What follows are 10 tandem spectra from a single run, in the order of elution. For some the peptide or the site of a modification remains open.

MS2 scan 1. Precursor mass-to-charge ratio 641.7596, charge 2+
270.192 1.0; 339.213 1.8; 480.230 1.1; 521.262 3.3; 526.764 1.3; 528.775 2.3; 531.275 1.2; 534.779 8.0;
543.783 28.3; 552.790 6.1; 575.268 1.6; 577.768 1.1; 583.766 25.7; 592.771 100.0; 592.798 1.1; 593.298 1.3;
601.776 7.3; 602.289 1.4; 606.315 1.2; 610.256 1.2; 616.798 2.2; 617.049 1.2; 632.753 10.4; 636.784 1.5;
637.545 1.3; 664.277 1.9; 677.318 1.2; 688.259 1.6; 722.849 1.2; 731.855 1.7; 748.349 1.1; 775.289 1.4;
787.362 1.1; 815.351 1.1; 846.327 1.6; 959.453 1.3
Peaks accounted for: b2 = 270.192, b3-H3PO4 = 339.213, y5 = 521.262, precursor-H3PO4^2+ = 592.771, precursor-H2O^2+ = 632.753, b6-H3PO4 = 664.277, y7-H3PO4 = 677.318, y6 = 688.259, y8-H3PO4 = 748.349, y7 = 775.289, y8 = 846.327
Candidates: {"RLS[Phospho]ASS[Phospho]TGSTR": 0.85, "RLS[Phospho]AS[Phospho]STGSTR": 0.05}
Calculated mass: 1281.5116 Da | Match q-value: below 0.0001 | Neutral mass: 1281.505 Da

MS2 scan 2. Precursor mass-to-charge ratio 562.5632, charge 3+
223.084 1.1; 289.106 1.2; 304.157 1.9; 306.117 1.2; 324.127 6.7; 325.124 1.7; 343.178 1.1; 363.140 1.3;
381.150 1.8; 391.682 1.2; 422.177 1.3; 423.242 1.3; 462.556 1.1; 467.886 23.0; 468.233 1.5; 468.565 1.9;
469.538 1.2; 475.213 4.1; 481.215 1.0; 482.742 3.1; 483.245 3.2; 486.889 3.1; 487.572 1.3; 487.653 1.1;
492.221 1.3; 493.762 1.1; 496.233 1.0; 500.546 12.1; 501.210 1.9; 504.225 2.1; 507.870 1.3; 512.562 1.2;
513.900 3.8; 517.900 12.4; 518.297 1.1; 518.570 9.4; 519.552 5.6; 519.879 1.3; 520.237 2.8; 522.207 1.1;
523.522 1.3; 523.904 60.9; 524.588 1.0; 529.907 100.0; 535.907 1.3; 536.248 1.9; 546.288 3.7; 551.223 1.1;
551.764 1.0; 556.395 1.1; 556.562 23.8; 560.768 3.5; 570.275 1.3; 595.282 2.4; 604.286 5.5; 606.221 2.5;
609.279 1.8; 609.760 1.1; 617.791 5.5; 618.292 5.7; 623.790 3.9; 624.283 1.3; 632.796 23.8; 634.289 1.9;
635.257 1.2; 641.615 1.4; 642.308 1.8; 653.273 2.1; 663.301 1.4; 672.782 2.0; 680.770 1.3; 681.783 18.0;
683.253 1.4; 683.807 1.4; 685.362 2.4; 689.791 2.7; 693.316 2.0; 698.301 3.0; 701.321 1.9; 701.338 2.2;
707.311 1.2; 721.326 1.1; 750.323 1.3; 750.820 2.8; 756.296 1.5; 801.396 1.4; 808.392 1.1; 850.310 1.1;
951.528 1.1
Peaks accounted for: y2 = 304.157, b3-H2O = 306.117, b3 = 324.127, y5-NH3^2+ = 343.178, b4-H2O = 363.140, b4 = 381.150, y7^2+ = 482.742, y7^2+ isotope = 483.245, y12^3+ = 500.546, y13^3+ = 519.552, precursor-H3PO4^3+ = 529.907, y4 = 546.288, precursor-H2O^3+ = 556.562, y9-H3PO4^2+ = 560.768, y10-H3PO4^2+ = 604.286, y9^2+ = 609.760, y11-H3PO4^2+ = 632.796, y10^2+ = 653.273, y11-H2O^2+ = 672.782, y11^2+ = 681.783, b12-NH3^2+ = 683.253, y5-NH3 = 685.362, y12-H3PO4^2+ = 701.321, b13-H3PO4^2+ = 707.311, y12^2+ = 750.323, b13^2+ = 756.296
Candidates: {"EGHGSS[Phospho]SFDRELER": 0.60, "EGHGSSS[Phospho]FDRELER": 0.35}
Neutral mass: 1684.668 Da

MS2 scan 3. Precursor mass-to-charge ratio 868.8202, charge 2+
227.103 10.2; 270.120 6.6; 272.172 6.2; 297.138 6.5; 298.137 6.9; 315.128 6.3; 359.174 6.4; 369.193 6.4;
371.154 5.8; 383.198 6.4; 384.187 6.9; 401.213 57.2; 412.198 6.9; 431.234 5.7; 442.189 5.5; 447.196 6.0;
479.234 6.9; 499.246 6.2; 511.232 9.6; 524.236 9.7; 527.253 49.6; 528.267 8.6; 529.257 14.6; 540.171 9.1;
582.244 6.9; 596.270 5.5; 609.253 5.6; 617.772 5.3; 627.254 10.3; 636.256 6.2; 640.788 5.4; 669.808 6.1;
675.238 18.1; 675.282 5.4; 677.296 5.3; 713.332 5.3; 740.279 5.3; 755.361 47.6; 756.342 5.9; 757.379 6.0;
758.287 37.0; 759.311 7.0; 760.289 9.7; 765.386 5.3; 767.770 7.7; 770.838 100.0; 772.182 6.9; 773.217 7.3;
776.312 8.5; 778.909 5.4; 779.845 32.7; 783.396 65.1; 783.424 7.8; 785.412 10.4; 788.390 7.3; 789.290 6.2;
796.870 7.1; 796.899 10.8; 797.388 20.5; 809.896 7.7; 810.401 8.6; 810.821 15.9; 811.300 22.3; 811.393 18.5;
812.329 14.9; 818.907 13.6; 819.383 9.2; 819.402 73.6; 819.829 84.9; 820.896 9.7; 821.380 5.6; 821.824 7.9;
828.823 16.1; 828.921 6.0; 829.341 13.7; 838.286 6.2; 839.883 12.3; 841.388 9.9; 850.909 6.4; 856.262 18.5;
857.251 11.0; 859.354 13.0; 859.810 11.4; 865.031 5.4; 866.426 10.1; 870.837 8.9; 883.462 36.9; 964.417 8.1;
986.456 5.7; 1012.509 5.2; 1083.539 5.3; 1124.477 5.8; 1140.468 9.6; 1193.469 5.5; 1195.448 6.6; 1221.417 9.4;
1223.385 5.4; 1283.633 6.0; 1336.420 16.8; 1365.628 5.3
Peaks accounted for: y3-H2O = 383.198, y3-NH3 = 384.187, y3 = 401.213, b6-H3PO4 = 675.238, y11-H3PO4^2+ = 675.282, y7-H2O = 765.386, b6 = 773.217, y7 = 783.396, y13^2+ = 811.300, precursor-H3PO4^2+ = 819.829, b7-H3PO4 = 856.262, precursor-H2O^2+ = 859.810, y8-H3PO4 = 866.426, y8 = 964.417, y10-H3PO4 = 1193.469, b10 = 1221.417, b11 = 1336.420
Candidates: {"DSSRC[Carbamidomethyl]S[Phospho]T[Phospho]PGLDPER": 0.85, "DSS[Phospho]RC[Carbamidomethyl]ST[Phospho]PGLDPER": 0.05, "DS[Phospho]SRC[Carbamidomethyl]ST[Phospho]PGLDPER": 0.05}
Calculated mass: 1735.6274 Da | Neutral mass: 1735.626 Da

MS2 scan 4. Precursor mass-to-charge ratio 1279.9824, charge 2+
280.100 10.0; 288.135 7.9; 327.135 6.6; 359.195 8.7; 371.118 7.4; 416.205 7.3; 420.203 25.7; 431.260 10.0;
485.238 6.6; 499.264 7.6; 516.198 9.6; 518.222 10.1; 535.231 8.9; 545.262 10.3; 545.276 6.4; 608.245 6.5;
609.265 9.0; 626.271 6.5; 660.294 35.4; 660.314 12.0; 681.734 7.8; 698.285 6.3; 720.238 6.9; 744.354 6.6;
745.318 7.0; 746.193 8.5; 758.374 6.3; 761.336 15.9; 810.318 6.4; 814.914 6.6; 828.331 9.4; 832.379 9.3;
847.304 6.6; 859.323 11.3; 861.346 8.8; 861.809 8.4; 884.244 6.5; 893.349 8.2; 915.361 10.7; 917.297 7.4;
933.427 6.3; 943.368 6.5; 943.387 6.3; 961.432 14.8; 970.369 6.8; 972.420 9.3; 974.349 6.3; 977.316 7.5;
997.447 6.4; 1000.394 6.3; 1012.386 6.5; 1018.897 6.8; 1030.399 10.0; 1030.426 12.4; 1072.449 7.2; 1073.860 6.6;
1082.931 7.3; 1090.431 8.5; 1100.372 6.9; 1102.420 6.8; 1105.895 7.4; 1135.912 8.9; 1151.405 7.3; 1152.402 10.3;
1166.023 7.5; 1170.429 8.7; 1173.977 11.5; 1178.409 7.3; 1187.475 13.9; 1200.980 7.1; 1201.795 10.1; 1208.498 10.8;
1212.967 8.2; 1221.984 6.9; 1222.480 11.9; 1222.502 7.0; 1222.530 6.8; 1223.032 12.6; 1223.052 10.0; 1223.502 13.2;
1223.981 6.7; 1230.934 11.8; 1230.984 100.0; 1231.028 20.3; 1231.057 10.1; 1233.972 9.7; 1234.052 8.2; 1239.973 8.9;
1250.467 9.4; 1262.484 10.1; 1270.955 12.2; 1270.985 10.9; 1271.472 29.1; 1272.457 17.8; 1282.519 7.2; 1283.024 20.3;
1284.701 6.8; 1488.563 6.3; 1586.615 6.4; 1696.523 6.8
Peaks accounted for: b3 = 359.195, y4 = 420.203, y5 = 535.231, b4 = 545.276, b5 = 660.294, y6 = 698.285, b6 = 761.336, y7-NH3 = 810.318, b7 = 832.379, a8 = 933.427, b8 = 961.432, y9-NH3 = 1012.386, b9-H2O = 1072.449, y20-H3PO4^2+ = 1102.420, y20^2+ = 1151.405, y11-NH3 = 1170.429, b20^2+ = 1178.409, y11 = 1187.475, precursor-H3PO4^2+ = 1230.984, precursor-H2O^2+ = 1270.985, precursor-NH3^2+ = 1271.472
Candidates: {"KETWDTAEEDS[Phospho]GTDSEYDESGK": 0.45, "KETWDTAEEDSGTDS[Phospho]EYDESGK": 0.40, "KETWDTAEEDSGT[Phospho]DSEYDESGK": 0.15}
Neutral mass: 2557.950 Da

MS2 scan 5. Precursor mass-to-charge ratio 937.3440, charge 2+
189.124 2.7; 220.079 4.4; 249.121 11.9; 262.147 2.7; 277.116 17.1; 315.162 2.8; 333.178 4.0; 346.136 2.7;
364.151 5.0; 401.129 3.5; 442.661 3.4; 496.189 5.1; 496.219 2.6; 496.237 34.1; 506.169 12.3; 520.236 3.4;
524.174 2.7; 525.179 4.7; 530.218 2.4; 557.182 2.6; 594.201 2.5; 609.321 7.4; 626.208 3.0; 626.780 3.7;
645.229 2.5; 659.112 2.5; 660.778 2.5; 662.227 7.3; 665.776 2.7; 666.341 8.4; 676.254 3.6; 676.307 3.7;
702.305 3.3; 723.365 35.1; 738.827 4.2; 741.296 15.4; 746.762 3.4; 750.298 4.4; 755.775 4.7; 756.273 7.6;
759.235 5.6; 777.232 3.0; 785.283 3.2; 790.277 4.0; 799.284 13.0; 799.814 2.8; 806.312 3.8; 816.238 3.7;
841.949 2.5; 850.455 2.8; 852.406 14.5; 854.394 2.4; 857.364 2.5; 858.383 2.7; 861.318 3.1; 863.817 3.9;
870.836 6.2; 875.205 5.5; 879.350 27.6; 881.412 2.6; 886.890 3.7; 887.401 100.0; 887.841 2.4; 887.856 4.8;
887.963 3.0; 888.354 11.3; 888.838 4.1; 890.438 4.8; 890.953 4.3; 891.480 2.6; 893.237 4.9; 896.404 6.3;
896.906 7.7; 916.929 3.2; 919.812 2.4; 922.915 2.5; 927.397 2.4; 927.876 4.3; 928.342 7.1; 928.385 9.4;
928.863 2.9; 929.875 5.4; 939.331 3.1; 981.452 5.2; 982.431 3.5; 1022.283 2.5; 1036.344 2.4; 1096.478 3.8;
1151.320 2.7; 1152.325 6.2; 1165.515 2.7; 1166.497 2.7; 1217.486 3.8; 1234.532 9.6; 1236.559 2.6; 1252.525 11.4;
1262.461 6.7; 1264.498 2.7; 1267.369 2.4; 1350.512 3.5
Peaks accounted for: a2 = 249.121, b2 = 277.116, y3-H2O = 315.162, y3 = 333.178, b3-H2O = 346.136, b3 = 364.151, a4 = 496.189, y4 = 496.237, b4-H2O = 506.169, b4 = 524.174, y5 = 609.321, y12-H3PO4^2+ = 626.780, y6 = 666.341, y7 = 723.365, y13-H2O^2+ = 746.762, y14-H3PO4^2+ = 750.298, y13^2+ = 755.775, y13^2+ isotope = 756.273, y14-H2O^2+ = 790.277, y14^2+ = 799.284, y8 = 852.406, y15^2+ = 863.817, precursor-H3PO4^2+ = 888.354, b7 = 893.237, precursor-H2O^2+ = 928.342, y9 = 981.452, b8 = 1022.283, y10 = 1096.478, b9 = 1151.320, y11-H2O = 1165.515, y11-NH3 = 1166.497, y12-H3PO4 = 1252.525, y12 = 1350.512
Candidates: {"FESC[Carbamidomethyl]S[Phospho]SDEEGGLYEGK": 0.50, "FESC[Carbamidomethyl]SS[Phospho]DEEGGLYEGK": 0.50}
Neutral mass: 1872.673 Da

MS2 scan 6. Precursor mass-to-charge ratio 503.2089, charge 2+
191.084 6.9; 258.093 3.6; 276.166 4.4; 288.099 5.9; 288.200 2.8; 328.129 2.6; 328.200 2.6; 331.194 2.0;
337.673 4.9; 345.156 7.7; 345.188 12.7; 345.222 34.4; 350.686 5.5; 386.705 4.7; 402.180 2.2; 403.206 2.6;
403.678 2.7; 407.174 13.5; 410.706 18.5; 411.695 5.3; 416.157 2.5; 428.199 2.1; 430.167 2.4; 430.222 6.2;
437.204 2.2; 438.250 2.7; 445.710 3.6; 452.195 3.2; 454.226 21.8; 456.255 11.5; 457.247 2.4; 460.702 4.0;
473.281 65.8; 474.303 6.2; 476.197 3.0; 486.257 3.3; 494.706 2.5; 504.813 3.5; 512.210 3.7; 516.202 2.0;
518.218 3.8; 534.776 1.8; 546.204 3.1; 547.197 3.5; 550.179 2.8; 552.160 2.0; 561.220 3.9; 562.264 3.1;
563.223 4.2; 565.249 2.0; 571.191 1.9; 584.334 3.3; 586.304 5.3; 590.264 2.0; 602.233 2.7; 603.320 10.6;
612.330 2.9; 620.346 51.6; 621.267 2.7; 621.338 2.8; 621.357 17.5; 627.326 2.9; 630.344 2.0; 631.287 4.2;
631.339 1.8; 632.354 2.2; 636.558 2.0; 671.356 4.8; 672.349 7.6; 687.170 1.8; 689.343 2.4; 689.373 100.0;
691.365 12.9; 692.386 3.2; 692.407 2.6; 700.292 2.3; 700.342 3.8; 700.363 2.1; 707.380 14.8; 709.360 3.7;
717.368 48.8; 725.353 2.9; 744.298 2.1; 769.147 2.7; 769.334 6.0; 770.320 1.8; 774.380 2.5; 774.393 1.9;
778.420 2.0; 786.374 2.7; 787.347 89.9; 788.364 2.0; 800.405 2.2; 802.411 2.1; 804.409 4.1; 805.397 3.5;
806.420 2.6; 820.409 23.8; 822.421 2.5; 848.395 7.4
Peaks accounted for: a2 = 191.084, b3-H3PO4 = 288.099, y2 = 288.200, y3-NH3 = 328.200, y6-H3PO4^2+ = 345.188, y3 = 345.222, y7-H3PO4^2+ = 410.706, precursor-H3PO4^2+ = 454.226, y4-NH3 = 456.255, y4 = 473.281, precursor-NH3^2+ = 494.706, b5-H3PO4 = 563.223, y5-NH3 = 603.320, y5 = 620.346, y6-H3PO4 = 689.373, y6-H2O = 769.334, y6-NH3 = 770.320, y6 = 787.347, y7-H3PO4 = 820.409
Candidates: {"SMS[Phospho]FQGIR": 0.99}
Calculated mass: 1004.4151 Da | Neutral mass: 1004.403 Da

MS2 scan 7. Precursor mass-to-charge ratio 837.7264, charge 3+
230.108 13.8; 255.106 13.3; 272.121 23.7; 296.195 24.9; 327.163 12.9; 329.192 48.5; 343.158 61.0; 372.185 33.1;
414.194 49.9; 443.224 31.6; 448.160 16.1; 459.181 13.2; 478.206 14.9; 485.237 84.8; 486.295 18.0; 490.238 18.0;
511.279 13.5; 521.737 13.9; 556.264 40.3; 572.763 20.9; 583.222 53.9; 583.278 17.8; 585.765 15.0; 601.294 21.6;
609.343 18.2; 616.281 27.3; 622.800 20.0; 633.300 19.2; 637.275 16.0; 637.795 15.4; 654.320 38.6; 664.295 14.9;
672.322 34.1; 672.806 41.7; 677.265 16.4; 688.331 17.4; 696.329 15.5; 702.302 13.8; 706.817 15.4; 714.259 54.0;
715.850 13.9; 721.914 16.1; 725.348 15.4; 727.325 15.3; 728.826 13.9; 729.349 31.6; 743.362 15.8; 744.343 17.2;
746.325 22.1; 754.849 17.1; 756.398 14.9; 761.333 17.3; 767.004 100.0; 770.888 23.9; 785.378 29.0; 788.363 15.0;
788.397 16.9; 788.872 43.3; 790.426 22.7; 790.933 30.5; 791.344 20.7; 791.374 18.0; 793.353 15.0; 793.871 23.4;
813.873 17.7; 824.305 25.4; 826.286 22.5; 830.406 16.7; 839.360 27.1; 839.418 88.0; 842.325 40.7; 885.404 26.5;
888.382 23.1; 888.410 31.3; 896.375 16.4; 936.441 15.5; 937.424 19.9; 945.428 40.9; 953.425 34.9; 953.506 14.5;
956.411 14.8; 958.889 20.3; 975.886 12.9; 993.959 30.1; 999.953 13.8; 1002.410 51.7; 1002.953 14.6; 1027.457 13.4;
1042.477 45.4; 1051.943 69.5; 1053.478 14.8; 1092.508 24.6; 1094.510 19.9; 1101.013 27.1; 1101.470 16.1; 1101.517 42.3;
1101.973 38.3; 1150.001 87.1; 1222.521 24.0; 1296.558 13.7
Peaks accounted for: VPV internal = 296.195, y3 = 329.192, y8^2+ = 478.206, y5 = 583.222, y6-H3PO4 = 616.281, y12^2+ = 706.817, y6 = 714.259, b13^2+ = 743.362, y7-H3PO4 = 744.343, y20^3+ = 767.004, y7-H2O = 824.305, y7 = 842.325, y17-H3PO4^2+ = 953.425, y16^2+ = 958.889, y17^2+ = 1002.410, y18-H3PO4^2+ = 1002.953, y18^2+ = 1051.943, y20-H3PO4^2+ = 1101.013, y19^2+ = 1101.470, y20-H3PO4^2+ isotope = 1101.517, y19^2+ isotope = 1101.973, y20^2+ = 1150.001
Candidates: {"IVPVVSQSEC[Carbamidomethyl]KEEALQMSS[Phospho]PGR": 0.90, "IVPVVSQSEC[Carbamidomethyl]KEEALQMS[Phospho]SPGR": 0.10}
Calculated mass: 2510.1546 Da | Neutral mass: 2510.157 Da

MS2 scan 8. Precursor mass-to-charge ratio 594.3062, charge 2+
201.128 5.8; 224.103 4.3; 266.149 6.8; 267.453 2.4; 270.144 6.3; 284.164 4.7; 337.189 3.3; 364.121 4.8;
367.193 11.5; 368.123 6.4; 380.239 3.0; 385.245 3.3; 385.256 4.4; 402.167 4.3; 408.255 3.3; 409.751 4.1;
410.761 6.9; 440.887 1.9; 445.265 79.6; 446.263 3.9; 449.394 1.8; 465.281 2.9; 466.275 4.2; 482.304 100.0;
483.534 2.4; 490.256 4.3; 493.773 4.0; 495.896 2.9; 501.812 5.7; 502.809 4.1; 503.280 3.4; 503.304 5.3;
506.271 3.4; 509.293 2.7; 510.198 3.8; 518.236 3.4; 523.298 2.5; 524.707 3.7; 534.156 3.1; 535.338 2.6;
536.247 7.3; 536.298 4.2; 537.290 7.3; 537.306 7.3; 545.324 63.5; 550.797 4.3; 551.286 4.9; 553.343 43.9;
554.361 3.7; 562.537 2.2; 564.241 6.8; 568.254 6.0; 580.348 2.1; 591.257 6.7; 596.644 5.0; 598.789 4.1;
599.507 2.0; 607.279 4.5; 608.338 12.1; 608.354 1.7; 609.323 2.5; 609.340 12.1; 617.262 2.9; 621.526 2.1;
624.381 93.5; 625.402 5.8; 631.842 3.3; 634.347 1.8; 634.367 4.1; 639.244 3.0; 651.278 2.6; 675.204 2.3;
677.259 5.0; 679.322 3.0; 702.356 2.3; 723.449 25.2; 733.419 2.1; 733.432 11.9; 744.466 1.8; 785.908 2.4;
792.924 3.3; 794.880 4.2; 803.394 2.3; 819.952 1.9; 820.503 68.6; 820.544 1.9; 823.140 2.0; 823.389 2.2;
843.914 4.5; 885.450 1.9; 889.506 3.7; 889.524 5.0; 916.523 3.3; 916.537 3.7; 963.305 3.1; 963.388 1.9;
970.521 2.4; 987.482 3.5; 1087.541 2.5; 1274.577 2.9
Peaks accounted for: APP internal = 266.149, b3-H3PO4 = 270.144, b4-H3PO4 = 367.193, b3 = 368.123, y3 = 385.256, y8^2+ = 410.761, y9-H3PO4^2+ = 445.265, y4-NH3 = 465.281, y4 = 482.304, y10-H3PO4^2+ = 501.812, a5 = 536.247, b6-H3PO4 = 537.306, precursor-H3PO4^2+ = 545.324, y10^2+ = 550.797, y5 = 553.343, b5 = 564.241, b7-H3PO4 = 608.338, b6-H2O = 617.262, y6 = 624.381, y7 = 723.449, y8 = 820.503, y9-H3PO4 = 889.524
Candidates: {"SLS[Phospho]PVAAPPLR": 0.99}
Calculated mass: 1186.6111 Da | Neutral mass: 1186.598 Da

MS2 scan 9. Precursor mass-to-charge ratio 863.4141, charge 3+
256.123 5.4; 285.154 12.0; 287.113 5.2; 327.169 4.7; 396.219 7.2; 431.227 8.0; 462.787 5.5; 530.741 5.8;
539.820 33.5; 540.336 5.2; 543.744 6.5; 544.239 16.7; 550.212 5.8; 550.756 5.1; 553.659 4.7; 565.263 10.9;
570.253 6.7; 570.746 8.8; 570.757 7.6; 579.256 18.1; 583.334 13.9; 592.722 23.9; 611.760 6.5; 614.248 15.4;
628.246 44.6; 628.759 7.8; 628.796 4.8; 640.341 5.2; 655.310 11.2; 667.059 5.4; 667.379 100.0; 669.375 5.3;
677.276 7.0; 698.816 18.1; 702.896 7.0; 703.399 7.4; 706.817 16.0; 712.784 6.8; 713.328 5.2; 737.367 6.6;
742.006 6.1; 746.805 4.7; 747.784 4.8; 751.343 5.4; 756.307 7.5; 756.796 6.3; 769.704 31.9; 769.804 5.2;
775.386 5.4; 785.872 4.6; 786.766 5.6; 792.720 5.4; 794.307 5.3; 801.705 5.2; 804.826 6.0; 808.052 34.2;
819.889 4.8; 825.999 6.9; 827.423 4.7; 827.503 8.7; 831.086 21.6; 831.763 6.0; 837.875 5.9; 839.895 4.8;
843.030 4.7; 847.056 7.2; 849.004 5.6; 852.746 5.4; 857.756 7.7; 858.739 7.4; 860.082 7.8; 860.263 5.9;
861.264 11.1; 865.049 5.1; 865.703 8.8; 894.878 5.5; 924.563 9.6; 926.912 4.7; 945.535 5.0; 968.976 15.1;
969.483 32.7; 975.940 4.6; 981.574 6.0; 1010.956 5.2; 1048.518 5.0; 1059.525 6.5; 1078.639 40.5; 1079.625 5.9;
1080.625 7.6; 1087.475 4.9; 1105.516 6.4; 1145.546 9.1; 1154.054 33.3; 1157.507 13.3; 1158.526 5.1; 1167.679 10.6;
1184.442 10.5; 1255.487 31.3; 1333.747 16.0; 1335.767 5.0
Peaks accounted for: APNL internal = 396.219, y8^2+ = 462.787, y10^2+ = 539.820, b11-H3PO4^2+ = 543.744, b12-H3PO4^2+ = 579.256, y11^2+ = 583.334, b11^2+ = 592.722, b12^2+ = 628.246, y13^2+ = 667.379, y14^2+ = 702.896, y14^2+ isotope = 703.399, b15-H3PO4^2+ = 706.817, b15-H2O^2+ = 746.805, y7 = 827.503, b8 = 860.263, y8 = 924.563, y9 = 981.574, y10 = 1078.639, b12-H3PO4 = 1157.507, b11 = 1184.442, b12 = 1255.487, y13 = 1333.747
Candidates: {"GSGRS[Phospho]S[Phospho]PAPNLAPASPGPAQLQLVR": 0.40, "GS[Phospho]GRSS[Phospho]PAPNLAPASPGPAQLQLVR": 0.40, "GS[Phospho]GRS[Phospho]SPAPNLAPASPGPAQLQLVR": 0.10}
Neutral mass: 2587.220 Da

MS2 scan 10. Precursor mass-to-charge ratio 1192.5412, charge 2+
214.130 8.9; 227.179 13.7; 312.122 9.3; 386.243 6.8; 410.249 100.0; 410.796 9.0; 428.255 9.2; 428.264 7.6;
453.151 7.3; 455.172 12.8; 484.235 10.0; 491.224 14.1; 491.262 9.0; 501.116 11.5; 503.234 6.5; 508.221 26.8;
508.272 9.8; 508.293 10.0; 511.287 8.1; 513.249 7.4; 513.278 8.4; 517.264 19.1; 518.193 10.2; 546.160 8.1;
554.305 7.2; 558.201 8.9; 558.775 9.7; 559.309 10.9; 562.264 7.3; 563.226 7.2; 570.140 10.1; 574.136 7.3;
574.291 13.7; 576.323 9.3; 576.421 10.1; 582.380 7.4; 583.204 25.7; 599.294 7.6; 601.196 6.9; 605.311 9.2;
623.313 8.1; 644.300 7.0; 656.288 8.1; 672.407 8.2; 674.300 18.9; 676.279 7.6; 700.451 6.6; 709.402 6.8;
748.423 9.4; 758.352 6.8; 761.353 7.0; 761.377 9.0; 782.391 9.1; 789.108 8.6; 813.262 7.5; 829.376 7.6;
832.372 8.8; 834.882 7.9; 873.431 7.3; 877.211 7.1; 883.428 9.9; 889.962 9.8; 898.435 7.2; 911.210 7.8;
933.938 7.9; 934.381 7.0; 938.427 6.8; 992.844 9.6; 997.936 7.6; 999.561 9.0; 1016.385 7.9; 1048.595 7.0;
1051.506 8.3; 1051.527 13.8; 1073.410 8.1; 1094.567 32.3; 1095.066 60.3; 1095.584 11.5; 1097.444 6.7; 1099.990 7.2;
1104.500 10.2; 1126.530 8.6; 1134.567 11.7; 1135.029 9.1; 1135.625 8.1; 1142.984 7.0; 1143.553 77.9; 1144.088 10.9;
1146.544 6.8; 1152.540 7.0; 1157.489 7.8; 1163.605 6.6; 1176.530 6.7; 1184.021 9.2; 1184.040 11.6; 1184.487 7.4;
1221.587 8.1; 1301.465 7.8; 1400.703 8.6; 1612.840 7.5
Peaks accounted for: b2 = 214.130, b4-H3PO4 = 410.249, b4 = 508.221, y5 = 517.264, b6-H3PO4 = 674.300, y17-H3PO4^2+ = 889.962, b9 = 1097.444, precursor-H3PO4^2+ = 1143.553, precursor-NH3^2+ = 1184.040, y15 = 1612.840
Candidates: {"GRLT[Phospho]PS[Phospho]PDIIVLSDNEASSPR": 0.90}
Calculated mass: 2383.0822 Da | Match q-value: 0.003 | Neutral mass: 2383.068 Da

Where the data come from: Derived from Homo sapiens. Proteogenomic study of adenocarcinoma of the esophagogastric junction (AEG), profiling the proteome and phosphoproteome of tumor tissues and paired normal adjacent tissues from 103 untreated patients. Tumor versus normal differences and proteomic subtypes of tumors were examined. The sample was digested using trypsin. The measurements were made on autoflex.